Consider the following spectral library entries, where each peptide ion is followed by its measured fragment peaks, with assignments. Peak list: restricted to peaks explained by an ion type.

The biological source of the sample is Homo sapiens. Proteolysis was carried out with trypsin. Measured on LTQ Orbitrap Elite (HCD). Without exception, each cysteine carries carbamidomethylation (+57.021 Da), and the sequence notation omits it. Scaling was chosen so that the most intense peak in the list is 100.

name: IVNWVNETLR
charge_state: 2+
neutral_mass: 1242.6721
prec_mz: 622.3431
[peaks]
159.092 (15.4) (immonium W)
175.119 (17.1) (y1)
185.164 (86.9) (a2)
213.159 (38.7) (b2)
273.136 (15.7) (internal-NW-CO)
288.201 (9.1) (y2)
301.129 (13.2) (internal-NW)
327.200 (25.7) (b3)
389.249 (10.1) (y3)
615.306 (11.6) (y5-NH3)
632.334 (55.3) (y5)
731.405 (82.7) (y6)
917.485 (46.5) (y7)
1014.497 (10.8) (y8-NH3)
1031.525 (100.0) (y8)
END
Confidence in the match: firm, 99%

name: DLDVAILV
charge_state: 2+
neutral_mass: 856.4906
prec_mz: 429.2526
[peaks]
201.123 (95.7) (a2)
215.103 (28.2) (internal-DV)
229.117 (32.0) (b2)
231.170 (39.0) (y2)
286.138 (86.7) (internal-DVA)
344.144 (90.7) (b3)
443.210 (74.1) (b4)
486.252 (25.6) (a5)
514.248 (100.0) (b5)
END
Confidence in the match: firm, 99%

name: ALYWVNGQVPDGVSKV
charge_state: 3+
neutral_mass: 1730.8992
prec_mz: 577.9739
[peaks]
136.075 (50.7) (immonium Y)
157.133 (39.2) (a2)
159.091 (17.3) (immonium W)
172.071 (8.1) (internal-NG)
185.091 (9.1) (internal-PD-CO)
185.128 (18.6) (b2)
186.087 (9.3) (internal-GQ)
213.086 (12.2) (internal-PD)
216.135 (24.7) (internal-SK)
246.180 (11.6) (y2)
270.108 (18.6) (internal-PDG)
300.126 (9.0) (internal-NGQ)
322.152 (9.1) (internal-YW-CO)
333.213 (21.5) (y3)
348.189 (19.3) (b3)
350.149 (17.9) (internal-YW)
351.195 (46.4) (y7²⁺)
369.176 (16.0) (internal-VPDG)
399.197 (8.3) (internal-VNGQ)
456.206 (18.9) (internal-PDGVS)
489.299 (19.2) (y5)
506.271 (8.9) (a4)
534.267 (16.3) (b4)
584.301 (24.5) (internal-PDGVSK)
604.325 (18.5) (y6)
633.337 (12.3) (b5)
683.373 (10.6) (y7-H2O)
701.382 (100.0) (y7)
800.441 (7.7) (y8)
END
Confidence in the match: firm, 99%

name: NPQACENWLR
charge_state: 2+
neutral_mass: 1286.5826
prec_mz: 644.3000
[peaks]
175.119 (26.8) (y1)
184.108 (7.8) (a2)
195.076 (13.0) (b2-NH3)
226.119 (17.5) (internal-PQ)
288.203 (11.5) (y2)
323.135 (15.2) (b3-NH3)
340.160 (9.7) (b3)
474.281 (7.5) (y3)
529.747 (13.4) (y8-H2O²⁺)
578.763 (9.1) (y9-NH3²⁺)
587.281 (26.5) (y9²⁺)
588.323 (19.5) (y4)
717.368 (22.4) (y5)
877.398 (51.1) (y6)
948.436 (100.0) (y7)
1059.467 (19.2) (y8-NH3)
1076.492 (29.5) (y8)
END
Confidence in the match: firm, 99%